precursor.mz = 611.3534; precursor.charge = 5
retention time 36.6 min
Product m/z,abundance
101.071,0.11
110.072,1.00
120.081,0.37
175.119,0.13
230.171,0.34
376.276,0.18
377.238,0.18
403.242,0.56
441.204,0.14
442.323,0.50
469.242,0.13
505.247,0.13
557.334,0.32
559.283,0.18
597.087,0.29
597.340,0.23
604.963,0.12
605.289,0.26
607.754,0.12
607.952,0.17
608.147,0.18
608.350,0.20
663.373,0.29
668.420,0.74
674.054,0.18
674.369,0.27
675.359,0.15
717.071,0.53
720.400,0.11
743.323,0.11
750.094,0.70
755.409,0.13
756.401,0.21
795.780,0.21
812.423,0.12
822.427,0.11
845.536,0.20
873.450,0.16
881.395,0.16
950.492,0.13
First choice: (+229.16)-LVPEHVETRPLLNPDK(+229.16)PGIEQGR [strong, 90%]
Modified residues: a TMT 6/10/11-plex tag on the N-terminus and a TMT 6/10/11-plex tag on K16; Calculated monoisotopic mass: 3051.7235 Da; Explained intensity: 60%; Bonds covered: 10 of 22; Measured neutral mass: 3051.731 Da
Identified fragments: imm(Q) (101.071), imm(H) (110.072), y1+ (175.119), cleaved tag (230.171), b5++ (403.242), b2+ (442.323), y8++ (557.334), precursor-H2O^5 (607.754), precursor-NH3^5 (607.952), y10++ (663.373), b4+ (668.420), y16+++ (674.054), y17+++ (717.071), y11++ (720.400), y18+++ (750.094), y7+ (756.401), y19+++ (795.780)

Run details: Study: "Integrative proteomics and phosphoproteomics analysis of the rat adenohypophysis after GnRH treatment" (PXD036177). The sample comes from Rattus norvegicus. Sample conditions: material: adenohypophysis; multiplexed conditions: negative control and GnRH (gonadorelin) treated. Digestion: trypsin. Instrument and fragmentation method: Q Exactive HF, HCD.